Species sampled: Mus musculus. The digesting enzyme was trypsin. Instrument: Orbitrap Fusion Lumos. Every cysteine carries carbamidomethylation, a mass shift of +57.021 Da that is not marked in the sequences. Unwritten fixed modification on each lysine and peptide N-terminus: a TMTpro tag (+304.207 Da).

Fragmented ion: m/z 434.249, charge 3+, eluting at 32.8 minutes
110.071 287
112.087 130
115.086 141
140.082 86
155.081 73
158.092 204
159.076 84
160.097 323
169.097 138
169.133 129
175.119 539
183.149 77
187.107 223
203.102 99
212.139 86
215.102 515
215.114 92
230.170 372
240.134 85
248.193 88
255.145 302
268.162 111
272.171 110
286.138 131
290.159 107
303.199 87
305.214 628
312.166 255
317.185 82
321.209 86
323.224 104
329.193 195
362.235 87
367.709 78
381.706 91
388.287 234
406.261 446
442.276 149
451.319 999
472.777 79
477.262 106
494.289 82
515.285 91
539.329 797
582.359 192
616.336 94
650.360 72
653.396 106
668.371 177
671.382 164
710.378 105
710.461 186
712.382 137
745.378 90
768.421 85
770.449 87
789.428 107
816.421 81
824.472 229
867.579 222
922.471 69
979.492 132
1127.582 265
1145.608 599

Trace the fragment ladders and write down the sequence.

The precursor's neutral mass is 1299.725 Da, given m/z 434.249 and charge 3+.

From a start of water plus a proton (19.018), the y ions read from the C-terminal end:
y1 175.119: +156.101 = R
y2 272.171: +97.052 = P
y3 329.193: +57.022 = G
y4 442.276: +113.083 = L/I
y5 539.329: +97.053 = P
y6 668.371: +129.042 = E
y7 824.472: +156.101 = R
From the last y ion to the whole peptide (MH+): 476.26 = a gap that may be D + G, after taking off the terminal +304.21 (this step gives no order)

The b ladder begins at 1.007 (a proton) and is read from the N-terminus:
b1 362.235: +361.228 = G with the terminal +304.21
b2 477.262: +115.027 = D

matched_peptide = GDREPLGPR; calculated_mass = 1299.722 Da. The masses do not tell L from I, so that choice is not read from the ladders.

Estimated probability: 0.99
Explained peaks: imm. R-NH3 (112.087), y1-NH3 (158.092), y1 (175.119), y2-NH3 (255.145), y2 (272.171), whole tag (305.214), y3-NH3 (312.166), b3 2+ (317.185), y3 (329.193), b1 (362.235), b4 2+ (381.706), y4 (442.276), b2 (477.262), b7 2+ (515.285), y5 (539.329), b3-NH3 (616.336), y6-H2O (650.360), y6 (668.371), b4-NH3 (745.378), y7 (824.472), y8-NH3 (922.471)